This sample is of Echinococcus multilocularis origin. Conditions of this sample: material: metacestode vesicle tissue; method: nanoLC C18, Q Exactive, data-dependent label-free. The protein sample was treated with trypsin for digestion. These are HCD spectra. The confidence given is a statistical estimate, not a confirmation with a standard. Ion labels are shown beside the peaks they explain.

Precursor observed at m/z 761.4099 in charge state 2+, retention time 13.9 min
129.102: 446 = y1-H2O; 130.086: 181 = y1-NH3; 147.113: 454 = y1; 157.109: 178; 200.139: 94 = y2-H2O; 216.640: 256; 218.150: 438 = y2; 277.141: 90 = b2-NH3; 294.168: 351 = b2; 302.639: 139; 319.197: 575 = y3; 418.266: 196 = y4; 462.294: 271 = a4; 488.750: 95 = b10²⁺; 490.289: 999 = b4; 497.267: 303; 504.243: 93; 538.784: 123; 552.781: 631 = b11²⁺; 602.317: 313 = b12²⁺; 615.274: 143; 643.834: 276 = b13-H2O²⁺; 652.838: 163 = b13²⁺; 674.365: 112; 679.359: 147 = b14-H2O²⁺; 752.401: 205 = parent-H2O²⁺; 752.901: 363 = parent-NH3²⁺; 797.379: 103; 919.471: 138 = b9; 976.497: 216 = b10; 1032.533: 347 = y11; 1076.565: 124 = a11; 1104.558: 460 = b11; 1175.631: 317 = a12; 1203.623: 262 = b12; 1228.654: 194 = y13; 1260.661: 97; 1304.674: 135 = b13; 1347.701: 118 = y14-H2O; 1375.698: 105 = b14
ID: RHPVPSSTGGQVTAK
Match probability: 99%
Modified residues: none | Cleavages seen: 8 of 14 | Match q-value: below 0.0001 | Protein: Calpain A (EmuJ_000911200, A0A068Y9K5) | Residues: 85-99 | Taxon: Echinococcus multilocularis | Measured neutral mass: 1520.805 Da | Stretches of unproven order: R1-H2, P3-V4, P5-G9